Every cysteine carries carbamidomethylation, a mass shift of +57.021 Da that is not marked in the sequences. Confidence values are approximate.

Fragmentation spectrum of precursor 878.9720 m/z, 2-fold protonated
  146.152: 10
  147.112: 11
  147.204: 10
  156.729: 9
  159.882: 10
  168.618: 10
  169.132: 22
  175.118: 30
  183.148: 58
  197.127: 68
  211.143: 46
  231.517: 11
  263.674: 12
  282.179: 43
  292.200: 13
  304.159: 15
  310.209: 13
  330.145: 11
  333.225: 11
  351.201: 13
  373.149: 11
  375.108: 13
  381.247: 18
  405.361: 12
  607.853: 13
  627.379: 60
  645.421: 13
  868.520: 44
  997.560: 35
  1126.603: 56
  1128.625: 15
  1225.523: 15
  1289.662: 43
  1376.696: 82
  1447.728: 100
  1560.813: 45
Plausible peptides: {"VPIASYEELQPLIER": 0.99}
Formula: C80H129N19O25
Error: -6.4 ppm
Bond coverage: 10 of 14
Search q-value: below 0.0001
Protein match: GH3 auxin-responsive promoter (Fjoh_1713, A5FJ81)
Species: Flavobacterium johnsoniae
Measured neutral mass: 1755.929 Da
Residues the ladder does not order: V1-P2, L9-Q10, P11-I13
Matched peaks: 1447.728 y12; 1376.696 y11; 197.127 b2; 627.379 y5; 183.148 int(PI-CO); 1126.603 y9; 211.143 int(PI); 1560.813 y13; 868.520 y7; 282.179 int(PIA); 1289.662 y10; 997.560 y8; 175.118 y1; 169.132 a2; 381.247 b4; 304.159 y2; 310.209 b3; 292.200 b3-H2O

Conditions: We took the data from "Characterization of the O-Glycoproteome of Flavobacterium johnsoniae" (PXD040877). The sample originates from Flavobacterium johnsoniae UW101. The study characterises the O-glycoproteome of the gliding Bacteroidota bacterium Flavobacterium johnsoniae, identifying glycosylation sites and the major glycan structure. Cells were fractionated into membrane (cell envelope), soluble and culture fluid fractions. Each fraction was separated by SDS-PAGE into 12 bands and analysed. Sample conditions: strain: UW101; material: soluble fraction; extract: SDS-PAGE gel bands, trypsin digest. The sample was digested using trypsin. The peptides were measured on Orbitrap Fusion Lumos.